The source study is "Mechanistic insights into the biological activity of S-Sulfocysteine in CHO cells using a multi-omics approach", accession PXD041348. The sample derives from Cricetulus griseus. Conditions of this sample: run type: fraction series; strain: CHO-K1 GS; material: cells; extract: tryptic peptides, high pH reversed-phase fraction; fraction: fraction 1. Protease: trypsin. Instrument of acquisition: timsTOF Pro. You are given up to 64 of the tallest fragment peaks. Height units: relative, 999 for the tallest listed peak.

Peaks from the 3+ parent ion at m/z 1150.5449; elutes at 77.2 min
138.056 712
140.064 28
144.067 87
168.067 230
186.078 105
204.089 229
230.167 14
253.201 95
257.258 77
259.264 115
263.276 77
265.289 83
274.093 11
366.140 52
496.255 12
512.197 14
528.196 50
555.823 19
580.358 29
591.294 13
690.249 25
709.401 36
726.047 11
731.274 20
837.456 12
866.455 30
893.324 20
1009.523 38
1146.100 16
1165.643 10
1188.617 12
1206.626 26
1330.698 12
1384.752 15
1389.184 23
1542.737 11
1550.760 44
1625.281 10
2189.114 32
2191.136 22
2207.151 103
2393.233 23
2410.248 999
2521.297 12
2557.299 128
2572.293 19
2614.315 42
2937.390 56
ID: [TMTpro]-TEPPLN[Glycan:HexNAc3Hex3Fuc1]ATAGDQEEK[TMTpro] - 0.90
PTMs: a TMTpro tag on the N-terminus, an N-glycan of composition HexNAc3Hex3Fuc1 on N6 and a TMTpro tag on K15 | Elemental formula: C130[13C]14H235N23[15N]4O68 | Explained intensity: 45% | Cleavages seen: 4 of 14 | Measured neutral mass: 3448.613 Da | Residues whose order the peaks leave open: T1-A7, T8-D11, E14-K15
Peak annotations: 138.056 (oxonium HexNAc fragment); 144.067 (oxonium HexNAc fragment); 168.067 (oxonium HexNAc-2H2O); 186.078 (oxonium HexNAc-H2O); 204.089 (oxonium HexNAc); 366.140 (oxonium HexHexNAc); 496.255 (y6-H2O++); 512.197 (oxonium HexHexNAcFuc); 528.196 (oxonium Hex2HexNAc); 580.358 (y2); 591.294 (y8++); 709.401 (y3); 837.456 (y4); 2557.299 (Y1+Fuc); 2614.315 (Y2)